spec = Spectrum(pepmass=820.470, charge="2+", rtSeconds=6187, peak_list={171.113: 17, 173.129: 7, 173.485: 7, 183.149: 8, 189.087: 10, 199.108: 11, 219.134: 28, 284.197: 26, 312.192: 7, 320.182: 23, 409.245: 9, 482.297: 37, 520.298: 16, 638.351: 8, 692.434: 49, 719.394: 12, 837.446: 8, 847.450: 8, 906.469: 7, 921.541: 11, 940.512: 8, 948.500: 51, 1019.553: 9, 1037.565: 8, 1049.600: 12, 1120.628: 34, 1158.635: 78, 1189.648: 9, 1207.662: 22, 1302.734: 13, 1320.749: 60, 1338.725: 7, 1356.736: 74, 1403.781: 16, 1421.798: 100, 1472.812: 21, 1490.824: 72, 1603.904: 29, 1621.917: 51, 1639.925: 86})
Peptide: GLLPTPITQQASLTSL (prob. 0.99)
Molecular formula: C73H126N18O24
Intensity explained: 85%
Protein: Protein PRRC1 (PRRC1, Q96M27)
Organism: Homo sapiens
Precursor neutral mass: 1638.925 Da
Order not shown by the fragments: G1-L2, P4-T5, P6-I7, S15-L16
Matched peaks: y2+ = 219.134; y3+ = 320.182; y5+ = 520.298; y7+ = 719.394; y8+ = 847.450; y9+ = 948.500; y11+ = 1158.635; y13+ = 1356.736; b2+ = 171.113; b3+ = 284.197; b5+ = 482.297; b7+ = 692.434; b9+ = 921.541; b10+ = 1049.600; b11+ = 1120.628; b12+ = 1207.662; b13+ = 1320.749; b14+ = 1421.798; y13-H2O+ = 1338.725; b12-H2O+ = 1189.648; b13-H2O+ = 1302.734; b14-H2O+ = 1403.781; b15-H2O+ = 1490.824; precursor+ = 1639.925; int TS = 189.087; int PT = 199.108; int LPT = 312.192; int LPTP = 409.245; int PTPITQ = 638.351

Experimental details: The sample was taken from Homo sapiens. Experimental condition: run type: fraction series; strain: SK-N-MC expressing HLA-A*02:01; material: cells; health: Ewing sarcoma; treatment: untreated; extract: HLA class I peptides (bb7.2 immunoprecipitation); fraction: 3. The peptides were measured without protease digestion. Mass spectrometer used: Orbitrap Fusion.